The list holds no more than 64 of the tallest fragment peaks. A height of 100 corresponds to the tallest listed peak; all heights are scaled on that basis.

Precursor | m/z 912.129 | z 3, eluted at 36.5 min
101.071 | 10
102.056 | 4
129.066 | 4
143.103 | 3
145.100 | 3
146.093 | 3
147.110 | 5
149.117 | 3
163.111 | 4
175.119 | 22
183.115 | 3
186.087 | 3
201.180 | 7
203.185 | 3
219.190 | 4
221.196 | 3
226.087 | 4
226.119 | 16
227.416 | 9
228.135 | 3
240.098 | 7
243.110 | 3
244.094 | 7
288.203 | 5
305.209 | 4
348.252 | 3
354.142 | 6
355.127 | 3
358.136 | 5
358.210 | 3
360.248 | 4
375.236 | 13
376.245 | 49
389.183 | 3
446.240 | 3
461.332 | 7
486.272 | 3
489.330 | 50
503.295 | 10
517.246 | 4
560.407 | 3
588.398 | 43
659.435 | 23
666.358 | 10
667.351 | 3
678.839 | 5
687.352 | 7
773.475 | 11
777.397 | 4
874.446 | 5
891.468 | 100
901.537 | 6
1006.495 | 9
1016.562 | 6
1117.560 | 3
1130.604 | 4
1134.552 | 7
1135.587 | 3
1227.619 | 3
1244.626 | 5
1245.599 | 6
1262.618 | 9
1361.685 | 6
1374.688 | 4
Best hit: [+304.2054]-ALVANQDNNEVQQDPQYQSLR
Posterior probability: 99%
Calculated mass: 2733.3625 Da | Matched intensity: 81% | Bonds covered: 18 of 20
Interpreted peaks: 175.119 (y1); 288.203 (y2); 375.236 (y3); 503.295 (y4); 666.358 (y5); 891.468 (y7); 446.240 (y7^2); 1006.495 (y8); 1134.552 (y9); 1262.618 (y10); 1361.685 (y11); 376.245 (b1); 489.330 (b2); 588.398 (b3); 659.435 (b4); 773.475 (b5); 901.537 (b6); 1016.562 (b7); 1130.604 (b8); 358.210 (y3-17); 486.272 (y4-17); 777.397 (y6-17); 874.446 (y7-17); 1244.626 (y10-18); 1245.599 (y10-17); 1227.619 (b9-17); 348.252 (a1); 461.332 (a2); 560.407 (a3); 186.087 (int(AN)); 226.119 (int(PQ)); 228.135 (int(VQ)); 243.110 (int(NQ)); 244.094 (int(QD)); 358.136 (int(NQD)); 389.183 (int(PQY)); 101.071 (imm Q); 102.056 (imm E)

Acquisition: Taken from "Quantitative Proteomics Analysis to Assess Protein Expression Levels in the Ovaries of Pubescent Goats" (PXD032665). Biological source: Capra hircus. The sample: strain: Anhui white goat; material: ovary; itraq mix: prepubertal and pubertal ovaries. Enzyme used for proteolysis: trypsin. The instrument was Q Exactive HF.